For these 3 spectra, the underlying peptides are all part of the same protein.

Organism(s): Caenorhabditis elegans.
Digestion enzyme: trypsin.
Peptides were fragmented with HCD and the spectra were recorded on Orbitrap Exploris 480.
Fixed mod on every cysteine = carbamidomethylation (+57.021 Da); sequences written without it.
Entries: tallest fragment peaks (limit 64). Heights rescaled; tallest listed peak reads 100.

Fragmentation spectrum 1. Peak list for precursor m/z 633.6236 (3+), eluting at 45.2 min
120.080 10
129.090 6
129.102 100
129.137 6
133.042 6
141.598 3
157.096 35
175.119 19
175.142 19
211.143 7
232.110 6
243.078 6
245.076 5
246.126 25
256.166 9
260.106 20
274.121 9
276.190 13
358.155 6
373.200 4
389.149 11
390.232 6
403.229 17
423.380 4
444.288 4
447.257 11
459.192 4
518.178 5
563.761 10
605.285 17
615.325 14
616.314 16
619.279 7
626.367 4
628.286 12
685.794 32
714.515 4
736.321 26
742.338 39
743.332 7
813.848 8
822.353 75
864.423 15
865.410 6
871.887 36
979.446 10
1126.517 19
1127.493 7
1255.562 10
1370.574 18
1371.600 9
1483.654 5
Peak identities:
175.119 y1+
403.229 y3+
605.285 y5+
736.321 y6+
864.423 y7+
979.446 y8+
1126.517 y9+
563.761 y9++
1255.562 y10+
628.286 y10++
1370.574 y11+
685.794 y11++
1483.654 y12+
742.338 y12++
822.353 y13++
871.887 y14++
157.096 b2+
256.166 b3+
619.279 y10-H2O++
813.848 y13-NH3++
129.102 a2+
232.110 internal VC-CO
245.076 internal DE
246.126 internal CI-CO
260.106 internal VC
274.121 internal CI
389.149 internal CID
120.080 immonium F
133.042 immonium C(cam)
Candidate: GVVCIDEFDKMSDIDR [secure, 99%]

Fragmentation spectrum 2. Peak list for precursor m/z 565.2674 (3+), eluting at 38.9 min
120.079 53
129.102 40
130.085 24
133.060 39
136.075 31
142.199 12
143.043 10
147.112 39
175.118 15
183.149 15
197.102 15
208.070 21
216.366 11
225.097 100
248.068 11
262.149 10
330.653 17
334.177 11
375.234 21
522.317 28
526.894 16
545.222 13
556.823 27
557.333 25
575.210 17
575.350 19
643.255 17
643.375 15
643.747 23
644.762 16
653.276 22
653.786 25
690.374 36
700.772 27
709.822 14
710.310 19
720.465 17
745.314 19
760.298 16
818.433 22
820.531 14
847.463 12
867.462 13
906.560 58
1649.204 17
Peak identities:
175.118 y1+
262.149 y2+
375.234 y3+
575.350 y5+
690.374 y6+
818.433 y7+
575.210 b5+
745.314 b7+
557.333 y5-H2O+
Candidate: SPM[+15.9949]ENIGMQDSLLSR [secure, 98%]

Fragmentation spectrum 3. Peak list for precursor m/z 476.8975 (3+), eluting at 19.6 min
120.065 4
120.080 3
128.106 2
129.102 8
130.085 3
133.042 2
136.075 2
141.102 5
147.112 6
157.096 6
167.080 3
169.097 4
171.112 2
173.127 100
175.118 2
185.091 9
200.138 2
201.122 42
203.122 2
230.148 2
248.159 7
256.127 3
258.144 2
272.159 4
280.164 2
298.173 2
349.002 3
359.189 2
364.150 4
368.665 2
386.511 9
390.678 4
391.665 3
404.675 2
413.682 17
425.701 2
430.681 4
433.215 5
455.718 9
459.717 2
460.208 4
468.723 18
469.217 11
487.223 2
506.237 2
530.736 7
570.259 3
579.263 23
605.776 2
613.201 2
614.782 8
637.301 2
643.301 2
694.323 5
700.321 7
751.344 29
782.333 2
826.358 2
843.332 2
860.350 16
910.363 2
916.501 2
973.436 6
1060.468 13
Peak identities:
147.112 y1+
248.159 y2+
643.301 y5+
700.321 y6+
860.350 y7+
430.681 y7++
973.436 y8+
487.223 y8++
1060.468 y9+
530.736 y9++
579.263 y10++
386.511 y10+++
614.782 y11++
201.122 b2+
272.159 b3+
129.102 y1-H2O+
130.085 y1-NH3+
230.148 y2-H2O+
359.189 y3-H2O+
843.332 y7-NH3+
570.259 y10-H2O++
605.776 y11-H2O++
173.127 a2+
141.102 internal AP-CO
157.096 internal PS-CO
167.080 internal PS-H2O
169.097 internal AP
185.091 internal PS
256.127 internal APS
280.164 internal PSI-H2O
298.173 internal PSI
133.042 immonium C(cam)
Candidate: SLAPSICGHEETK [secure, 99%]

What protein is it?
DNA replication licensing factor MCM3 (mcm-3, Q9XVR7).

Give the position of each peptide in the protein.
SLAPSICGHEETK (305-317), GVVCIDEFDKMSDIDR (407-422), SPMENIGMQDSLLSR (467-481).

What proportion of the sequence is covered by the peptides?
44 of 812 amino acid residues (5%).